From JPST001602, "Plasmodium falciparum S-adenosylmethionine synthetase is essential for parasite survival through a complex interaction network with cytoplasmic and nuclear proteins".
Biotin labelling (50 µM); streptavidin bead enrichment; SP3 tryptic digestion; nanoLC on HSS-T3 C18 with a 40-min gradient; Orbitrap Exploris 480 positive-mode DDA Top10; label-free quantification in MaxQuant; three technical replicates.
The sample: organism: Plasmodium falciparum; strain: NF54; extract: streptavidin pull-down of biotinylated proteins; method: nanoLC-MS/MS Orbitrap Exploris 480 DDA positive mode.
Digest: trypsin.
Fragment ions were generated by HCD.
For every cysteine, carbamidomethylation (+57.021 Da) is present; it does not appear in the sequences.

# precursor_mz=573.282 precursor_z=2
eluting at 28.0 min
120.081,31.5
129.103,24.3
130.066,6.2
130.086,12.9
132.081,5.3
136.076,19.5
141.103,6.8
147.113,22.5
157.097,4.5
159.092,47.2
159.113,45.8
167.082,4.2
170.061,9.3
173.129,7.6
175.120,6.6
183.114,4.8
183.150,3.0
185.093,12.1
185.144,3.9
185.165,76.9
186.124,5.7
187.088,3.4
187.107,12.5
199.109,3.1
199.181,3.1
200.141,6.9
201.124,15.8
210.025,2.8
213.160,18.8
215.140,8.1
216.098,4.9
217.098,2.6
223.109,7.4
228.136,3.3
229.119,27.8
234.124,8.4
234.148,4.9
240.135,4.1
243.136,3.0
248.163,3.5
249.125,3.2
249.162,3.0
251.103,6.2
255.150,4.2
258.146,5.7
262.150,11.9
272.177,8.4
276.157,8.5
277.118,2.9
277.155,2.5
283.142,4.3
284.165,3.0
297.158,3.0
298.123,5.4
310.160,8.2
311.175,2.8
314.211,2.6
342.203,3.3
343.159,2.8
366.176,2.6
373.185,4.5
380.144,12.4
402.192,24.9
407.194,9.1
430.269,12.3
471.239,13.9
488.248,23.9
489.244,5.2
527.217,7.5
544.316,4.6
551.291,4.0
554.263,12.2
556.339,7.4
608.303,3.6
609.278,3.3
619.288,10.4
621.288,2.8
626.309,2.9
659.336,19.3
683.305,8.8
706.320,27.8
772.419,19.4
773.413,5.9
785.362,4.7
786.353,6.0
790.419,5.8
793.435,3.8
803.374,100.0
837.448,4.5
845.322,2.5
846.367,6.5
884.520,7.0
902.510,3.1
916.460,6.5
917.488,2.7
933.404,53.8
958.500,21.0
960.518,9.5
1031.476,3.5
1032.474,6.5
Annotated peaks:
147.113	y1 +K
276.157	y2 +E
407.194	y3 +M
554.263	y4 +F
683.305	y5 +E
846.367	y6 +Y
933.404	y7 +S
1032.474	y8 +V
213.160	b2 +LV
129.103	y1-H2O
130.086	y1-NH3
258.146	y2-H2O
185.165	a2
380.144	int(SYE)
527.217	int(SYEF)
120.081	imm(F)
136.076	imm(Y)
What it could be: {"LVSYEFMEK": "99%"}
Share of listed intensity explained: 31%; Bond coverage: 8 of 8; Order taken from the database: none
Likely interfering peptide: LDIPSMPESR, 2+, precursor 572.79. Ions: y1 175.120, b2 229.119, y2 262.150, b3 342.203, y4 488.248, y5 619.288, y6 706.320, y7 803.374, y8 916.460